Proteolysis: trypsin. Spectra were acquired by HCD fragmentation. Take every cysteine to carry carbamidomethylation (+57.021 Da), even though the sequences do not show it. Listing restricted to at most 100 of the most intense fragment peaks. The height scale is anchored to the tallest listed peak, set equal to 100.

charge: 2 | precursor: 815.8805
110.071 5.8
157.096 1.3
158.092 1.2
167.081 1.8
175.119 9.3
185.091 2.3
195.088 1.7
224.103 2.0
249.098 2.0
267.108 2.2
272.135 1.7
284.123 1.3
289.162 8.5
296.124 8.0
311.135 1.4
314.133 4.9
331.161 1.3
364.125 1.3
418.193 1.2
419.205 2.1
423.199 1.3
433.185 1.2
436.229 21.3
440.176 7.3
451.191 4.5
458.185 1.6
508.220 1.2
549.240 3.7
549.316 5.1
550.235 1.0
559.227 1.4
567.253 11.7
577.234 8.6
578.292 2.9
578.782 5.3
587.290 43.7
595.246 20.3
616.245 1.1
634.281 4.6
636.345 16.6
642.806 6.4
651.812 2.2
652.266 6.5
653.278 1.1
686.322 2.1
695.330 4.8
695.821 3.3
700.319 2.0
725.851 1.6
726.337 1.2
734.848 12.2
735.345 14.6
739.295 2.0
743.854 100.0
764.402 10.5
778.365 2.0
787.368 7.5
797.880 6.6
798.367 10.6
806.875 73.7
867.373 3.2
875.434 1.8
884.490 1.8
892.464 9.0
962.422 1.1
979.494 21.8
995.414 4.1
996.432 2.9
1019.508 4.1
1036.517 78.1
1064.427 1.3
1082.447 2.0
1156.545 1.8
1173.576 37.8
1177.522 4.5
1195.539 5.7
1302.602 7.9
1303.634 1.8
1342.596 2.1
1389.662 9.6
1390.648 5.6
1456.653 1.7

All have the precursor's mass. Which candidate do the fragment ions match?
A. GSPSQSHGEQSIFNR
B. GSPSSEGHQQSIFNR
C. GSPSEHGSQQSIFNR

C, GSPSEHGSQQSIFNR.

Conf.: 0.99
Marked peaks: 175.12: y1+; 289.16: y2+; 436.23: y3+; 549.32: y4+; 636.35: y5+; 764.40: y6+; 892.46: y7+; 979.49: y8+; 1036.52: y9+; 1173.58: y10+; 587.29: y10++; 1302.60: y11+; 651.81: y11++; 1389.66: y12+; 695.33: y12++; 743.85: y13++; 787.37: y14++; 458.19: b5+; 595.25: b6+; 652.27: b7+; 739.30: b8+; 995.41: b10+; 1082.45: b11+; 1195.54: b12+; 1342.60: b13+; 1456.65: b14+; 158.09: y1-NH3+; 272.14: y2-NH3+; 419.21: y3-NH3+; 875.43: y7-NH3+; 1156.55: y10-NH3+; 578.29: y10-H2O++; 578.78: y10-NH3++; 642.81: y11-H2O++; 686.32: y12-H2O++; 734.85: y13-H2O++; 735.35: y13-NH3++; 778.37: y14-H2O++; 224.10: b3-H2O+; 311.14: b4-H2O+; 440.18: b5-H2O+; 577.23: b6-H2O+; 1064.43: b11-H2O+; 1177.52: b12-H2O+; 567.25: a6+; 806.88: precursor-H2O++; 157.10: int SP-CO; 167.08: int SP-H2O; 185.09: int SP; 195.09: int HG; 249.10: int EH-H2O; 267.11: int EH; 296.12: int PSE-H2O; 314.13: int PSE; 451.19: int PSEH; 110.07: imm H